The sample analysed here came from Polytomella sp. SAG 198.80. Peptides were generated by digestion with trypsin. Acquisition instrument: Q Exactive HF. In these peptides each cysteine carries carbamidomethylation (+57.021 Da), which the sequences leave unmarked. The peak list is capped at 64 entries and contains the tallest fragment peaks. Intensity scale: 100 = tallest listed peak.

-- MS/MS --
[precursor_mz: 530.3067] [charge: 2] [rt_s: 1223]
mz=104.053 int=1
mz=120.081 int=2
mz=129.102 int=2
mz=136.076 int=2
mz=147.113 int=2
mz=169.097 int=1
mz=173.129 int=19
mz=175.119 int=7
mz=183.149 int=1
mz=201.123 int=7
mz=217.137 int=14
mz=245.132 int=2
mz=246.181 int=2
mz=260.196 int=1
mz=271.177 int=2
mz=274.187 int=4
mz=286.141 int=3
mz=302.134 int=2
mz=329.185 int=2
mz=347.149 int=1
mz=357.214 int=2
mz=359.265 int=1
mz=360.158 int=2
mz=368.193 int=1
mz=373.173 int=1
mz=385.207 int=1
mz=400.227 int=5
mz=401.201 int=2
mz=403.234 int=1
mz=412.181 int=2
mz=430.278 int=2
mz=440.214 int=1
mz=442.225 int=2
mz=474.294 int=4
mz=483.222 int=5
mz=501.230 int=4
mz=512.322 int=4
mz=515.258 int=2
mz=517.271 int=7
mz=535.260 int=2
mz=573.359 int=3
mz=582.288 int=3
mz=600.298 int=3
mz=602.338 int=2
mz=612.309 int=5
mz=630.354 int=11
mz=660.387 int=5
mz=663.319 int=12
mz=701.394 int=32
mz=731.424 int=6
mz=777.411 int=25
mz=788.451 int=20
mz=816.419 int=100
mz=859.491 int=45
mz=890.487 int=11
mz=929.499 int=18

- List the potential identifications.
  SIAGASVDVIK
Conf.: 99%

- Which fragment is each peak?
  {"y9": 859.491, "y8": 788.451, "a2": 173.129, "b2": 201.123, "y7": 731.424, "y6": 660.387, "y4": 474.294, "y5": 573.359, "y7-H2O^2+": 357.214, "y1": 147.113, "internal-SVDV": 401.201, "y1-H2O": 129.102, "b4": 329.185, "internal-SVD": 302.134, "internal-ASVD": 373.173, "y2": 260.196, "y3": 359.265}

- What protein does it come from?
  TRASH domain-containing protein (PPAR00522_LOCUS21984, A0A6U0ZKF8, Polytomella parva), residues 84 to 94.

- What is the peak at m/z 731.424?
  For m/z 731.424, the assignment is y7: the last 7 residues (ASVDVIK), charge 1+.